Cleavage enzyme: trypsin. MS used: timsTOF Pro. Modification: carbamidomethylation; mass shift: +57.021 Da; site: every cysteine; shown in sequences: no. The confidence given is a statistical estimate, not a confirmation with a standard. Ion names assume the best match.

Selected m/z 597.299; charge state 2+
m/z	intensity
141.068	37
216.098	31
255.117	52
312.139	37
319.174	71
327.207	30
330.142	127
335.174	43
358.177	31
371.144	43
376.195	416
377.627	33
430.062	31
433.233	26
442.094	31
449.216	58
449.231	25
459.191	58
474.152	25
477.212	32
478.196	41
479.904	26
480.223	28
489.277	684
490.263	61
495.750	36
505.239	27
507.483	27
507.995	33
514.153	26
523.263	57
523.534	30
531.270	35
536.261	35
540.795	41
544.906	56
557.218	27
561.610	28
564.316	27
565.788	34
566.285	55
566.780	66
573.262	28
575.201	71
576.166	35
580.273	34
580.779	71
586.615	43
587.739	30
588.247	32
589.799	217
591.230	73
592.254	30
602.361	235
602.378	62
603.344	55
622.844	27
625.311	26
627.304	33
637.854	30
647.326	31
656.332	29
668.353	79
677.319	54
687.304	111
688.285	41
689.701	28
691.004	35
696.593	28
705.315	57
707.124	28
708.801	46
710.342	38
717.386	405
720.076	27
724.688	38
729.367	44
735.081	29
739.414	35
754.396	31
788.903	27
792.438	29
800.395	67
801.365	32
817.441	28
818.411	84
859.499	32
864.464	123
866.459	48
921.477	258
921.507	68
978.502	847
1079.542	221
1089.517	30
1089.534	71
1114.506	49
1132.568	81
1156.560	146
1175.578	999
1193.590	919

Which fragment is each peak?
y(3) = 319.174 | y(4) = 376.195 | y(5) = 489.277 | y(6) = 602.361 | y(7) = 717.386 | y(8) = 864.464 | y(9) = 921.477 | y(10) = 978.502 | y(11) = 1079.542 | b(2) = 216.098 | b(4) = 330.142 | b(5) = 477.212 | b(7) = 705.315 | b(8) = 818.411 | y(4)-H2O = 358.177 | y(11)-H2O++ = 531.270 | b(5)-H2O = 459.191 | b(6)-NH3 = 575.201 | b(7)-H2O = 687.304 | b(7)-NH3 = 688.285 | b(8)-H2O = 800.395 | b(8)-NH3 = 801.365 | a(5) = 449.216 | parent = 1193.590

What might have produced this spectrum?
NTGGFDIIGSGR
Posterior probability: 0.99
Other possibilities: none

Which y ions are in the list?
y3, y4, y5, y6, y7, y8, y9, y10 and y11.

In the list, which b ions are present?
b2, b4, b5, b7 and b8.